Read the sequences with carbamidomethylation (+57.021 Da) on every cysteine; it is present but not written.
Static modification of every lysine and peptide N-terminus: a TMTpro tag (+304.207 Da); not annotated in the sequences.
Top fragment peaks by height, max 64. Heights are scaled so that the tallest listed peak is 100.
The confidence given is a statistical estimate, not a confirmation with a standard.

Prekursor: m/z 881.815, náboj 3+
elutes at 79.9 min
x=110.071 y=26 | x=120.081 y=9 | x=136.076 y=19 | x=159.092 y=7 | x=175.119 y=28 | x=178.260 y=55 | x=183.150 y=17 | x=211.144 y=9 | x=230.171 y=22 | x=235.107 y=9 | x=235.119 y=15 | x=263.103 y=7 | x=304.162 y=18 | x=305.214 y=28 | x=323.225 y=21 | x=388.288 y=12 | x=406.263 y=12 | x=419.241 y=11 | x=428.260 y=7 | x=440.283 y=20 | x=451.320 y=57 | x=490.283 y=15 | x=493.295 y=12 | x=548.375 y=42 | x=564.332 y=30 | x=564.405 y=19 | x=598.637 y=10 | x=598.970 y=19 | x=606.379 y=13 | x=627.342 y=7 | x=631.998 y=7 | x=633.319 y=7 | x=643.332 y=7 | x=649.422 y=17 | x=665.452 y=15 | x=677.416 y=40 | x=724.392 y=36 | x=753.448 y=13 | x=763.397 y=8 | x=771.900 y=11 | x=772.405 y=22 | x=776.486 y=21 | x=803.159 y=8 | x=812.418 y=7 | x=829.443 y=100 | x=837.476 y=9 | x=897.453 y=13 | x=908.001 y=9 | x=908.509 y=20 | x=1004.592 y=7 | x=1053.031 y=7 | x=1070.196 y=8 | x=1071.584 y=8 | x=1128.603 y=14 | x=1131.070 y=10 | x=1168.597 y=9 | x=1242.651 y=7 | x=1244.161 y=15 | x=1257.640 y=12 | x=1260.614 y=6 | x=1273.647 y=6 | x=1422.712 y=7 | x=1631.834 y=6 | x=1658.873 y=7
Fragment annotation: 175.119: y1 +R, 304.162: y2 +E, 633.319: y5 +SIE, 829.443: y7 +PV, 406.263: b1 +T, 493.295: b2 +S, 606.379: b3 +I, 753.448: b4 +F, 1168.597: b7 +WND, 908.001: b10^2 +VKD, 812.418: y7-17, 120.081: imm. F, 159.092: imm. W, 305.214: tag ion
Rank 1: TSIFWNDVKDPVSIEER (confidence 0.99)
Cleavages seen: 9 of 16; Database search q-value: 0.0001; Source protein: Eukaryotic translation initiation factor 3 subunit B (Eif3b, Q8JZQ9); Location: 305-321; Neutral mass: 2642.423 Da; Stretches of unproven order: W5-D7, V8-D10, P11-V12, S13-E15

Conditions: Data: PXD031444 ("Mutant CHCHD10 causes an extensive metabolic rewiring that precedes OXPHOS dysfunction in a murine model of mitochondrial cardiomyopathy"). Origin (species): Mus musculus. Conditions of this sample: material: heart. The proteins underwent trypsin digestion. Setup: Orbitrap Fusion Lumos, HCD.